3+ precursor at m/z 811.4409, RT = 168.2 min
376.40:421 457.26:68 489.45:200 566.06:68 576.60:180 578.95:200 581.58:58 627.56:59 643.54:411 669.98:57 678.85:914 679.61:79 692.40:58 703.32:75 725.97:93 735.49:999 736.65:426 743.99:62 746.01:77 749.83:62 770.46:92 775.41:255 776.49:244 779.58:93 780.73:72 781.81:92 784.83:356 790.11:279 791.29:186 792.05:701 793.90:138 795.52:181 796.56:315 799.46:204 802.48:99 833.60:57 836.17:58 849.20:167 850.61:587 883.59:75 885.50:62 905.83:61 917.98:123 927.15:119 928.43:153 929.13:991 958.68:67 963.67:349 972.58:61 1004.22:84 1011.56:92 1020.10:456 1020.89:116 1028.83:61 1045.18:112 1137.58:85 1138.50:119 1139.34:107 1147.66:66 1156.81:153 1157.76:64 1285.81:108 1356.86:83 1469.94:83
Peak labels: 376.40 = y1, 489.45 = y2, 576.60 = y3, 578.95 = b9++, 581.58 = b4-H2O, 643.54 = b10++, 669.98 = b11-H2O++, 678.85 = b11++, 735.49 = b12++, 743.99 = y11-H2O++, 792.05 = b13++, 833.60 = y5-NH3, 849.20 = b14++, 850.61 = y5, 917.98 = y14++, 928.43 = b7, 929.13 = b15++, 963.67 = y6, 972.58 = b16++, 1020.10 = b17-H2O++, 1147.66 = y8, 1156.81 = b9, 1157.76 = b9 M+1, 1285.81 = b10, 1356.86 = b11, 1469.94 = b12
Likeliest peptide: [TMT6plex]-ANPSDTLDIEALLNC[Carbamidomethyl]SIK[TMT6plex] [99%]
Modified residues: a TMT 6/10/11-plex tag on the N-terminus, carbamidomethylation on C15 and a TMT 6/10/11-plex tag on K18; Elemental formula: C99[13C]8H180N24[15N]2O35S; Precursor error: -1.0 ppm; Explained intensity: 61%; Backbone bonds with an ion: 11 of 17; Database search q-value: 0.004; Protein: A-kinase anchor protein 6 (Akap6, Q2VEB4); Protein positions: 1834-1851

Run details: The sample was sourced from Mus musculus. Conditions of this sample: strain: Diversity Outbred; material: heart; mixed in run: 10 mice of ages 6, 12 and 18 months, both sexes. Proteins were proteolysed with trypsin. Acquired on Orbitrap Fusion with CID. Fragments were measured at unit resolution, so match them within 0.5 m/z.